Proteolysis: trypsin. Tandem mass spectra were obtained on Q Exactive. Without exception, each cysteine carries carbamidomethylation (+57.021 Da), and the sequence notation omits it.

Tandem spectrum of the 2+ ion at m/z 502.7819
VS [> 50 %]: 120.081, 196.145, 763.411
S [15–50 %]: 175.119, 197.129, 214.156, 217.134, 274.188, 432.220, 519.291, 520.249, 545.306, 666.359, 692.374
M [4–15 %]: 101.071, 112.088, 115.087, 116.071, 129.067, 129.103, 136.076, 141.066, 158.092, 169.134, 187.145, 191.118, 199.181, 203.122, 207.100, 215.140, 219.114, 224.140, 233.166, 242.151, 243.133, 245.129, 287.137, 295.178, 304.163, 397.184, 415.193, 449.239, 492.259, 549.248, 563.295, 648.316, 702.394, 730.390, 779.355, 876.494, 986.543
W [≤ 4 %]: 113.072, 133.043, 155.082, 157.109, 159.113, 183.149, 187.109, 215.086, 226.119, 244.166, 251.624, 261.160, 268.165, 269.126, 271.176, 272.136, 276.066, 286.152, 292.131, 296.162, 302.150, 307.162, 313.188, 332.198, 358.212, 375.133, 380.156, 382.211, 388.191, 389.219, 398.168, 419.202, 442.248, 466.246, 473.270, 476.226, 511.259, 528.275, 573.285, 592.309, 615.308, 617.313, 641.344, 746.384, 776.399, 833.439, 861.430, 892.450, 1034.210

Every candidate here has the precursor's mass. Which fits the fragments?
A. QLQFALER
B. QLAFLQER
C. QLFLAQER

Candidate B: QLAFLQER.

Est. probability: 0.99
Marked peaks: y6+ at 763.411, Imm-F at 120.081, y1+ at 175.119, y4+ at 545.306, y5+ at 692.374, a2+ at 214.156, y3+ at 432.220, b2-H2O+ at 224.140, y1-NH3+ at 158.092, a1+ at 101.071, b2+ at 242.151, int(AF-CO) at 191.118, y3-NH3+ at 415.193, int(FL-CO) at 233.166, y2+ at 304.163, y2-NH3+ at 287.137, y7+ at 876.494, b3-H2O+ at 295.178, int(AF) at 219.114, Imm-R-NH3 at 112.088, b3-NH3+ at 296.162, y6++ at 382.211, int(FL) at 261.160, y6-NH3+ at 746.384, b4-H2O+ at 442.248, int(LAF) at 332.198, y4-NH3+ at 528.275, y2-H2O+ at 286.152, y1-H2O+ at 157.109, b3+ at 313.188, int(FLQ) at 389.219
Further peaks fit a co-eluting peptide: RDFTPIMVCDVR (3+), giving b2+ at 272.136, y2+ at 274.188, b3+ at 419.202, b4+ at 520.249, y4+ at 549.248, y5+ at 648.316, b6+ at 730.390, y6+ at 779.355, b7+ at 861.430